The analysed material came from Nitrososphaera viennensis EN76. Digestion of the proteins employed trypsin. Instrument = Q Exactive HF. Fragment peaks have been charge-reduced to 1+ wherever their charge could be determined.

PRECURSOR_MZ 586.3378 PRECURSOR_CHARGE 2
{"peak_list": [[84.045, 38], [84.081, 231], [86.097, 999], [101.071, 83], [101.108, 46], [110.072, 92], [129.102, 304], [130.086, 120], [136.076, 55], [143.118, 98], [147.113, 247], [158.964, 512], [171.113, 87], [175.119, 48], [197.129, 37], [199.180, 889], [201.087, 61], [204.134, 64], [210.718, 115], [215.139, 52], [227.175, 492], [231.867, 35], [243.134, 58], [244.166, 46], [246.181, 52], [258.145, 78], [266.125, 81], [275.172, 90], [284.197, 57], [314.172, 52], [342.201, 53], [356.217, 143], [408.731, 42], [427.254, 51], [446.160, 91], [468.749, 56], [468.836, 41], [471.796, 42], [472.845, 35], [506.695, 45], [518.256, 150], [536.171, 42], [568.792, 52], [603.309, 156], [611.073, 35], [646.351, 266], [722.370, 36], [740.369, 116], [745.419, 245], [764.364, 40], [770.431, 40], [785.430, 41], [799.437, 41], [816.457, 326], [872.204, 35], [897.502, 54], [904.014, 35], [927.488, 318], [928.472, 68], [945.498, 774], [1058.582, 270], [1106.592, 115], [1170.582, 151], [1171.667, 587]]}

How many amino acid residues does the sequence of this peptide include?
The peptide is 10 residues long.

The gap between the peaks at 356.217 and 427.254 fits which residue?
The step is 71.037; alanine (A) has residue mass 71.037 and matches it.

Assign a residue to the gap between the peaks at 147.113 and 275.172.
Delta = 128.059; match: glutamine (Q) (residue mass 128.059).

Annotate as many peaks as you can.
147.113 [y1]; 275.172 [y2]; 518.256 [y4]; 646.351 [y5]; 745.419 [y6]; 816.457 [y7]; 408.731 [y7++]; 945.498 [y8]; 1058.582 [y9]; 227.175 [b2]; 356.217 [b3]; 427.254 [b4]; 897.502 [b8]; 129.102 [y1-H2O]; 130.086 [y1-NH3]; 258.145 [y2-NH3]; 799.437 [y7-NH3]; 927.488 [y8-H2O]; 928.472 [y8-NH3]; 199.180 [a2]; 1171.667 [parent]; 143.118 [internal AV-CO]; 171.113 [internal AV]; 201.087 [internal EA]; 215.139 [internal LE-CO]; 243.134 [internal LE]; 314.172 [internal LEA]; 84.045 [imm(E-H2O)]; 84.081 [imm(K-NH3)]; 86.097 [imm(L/I)]; 101.071 [imm(Q)]; 101.108 [imm(K)]

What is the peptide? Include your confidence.
- LLEAVKNEQK - near certain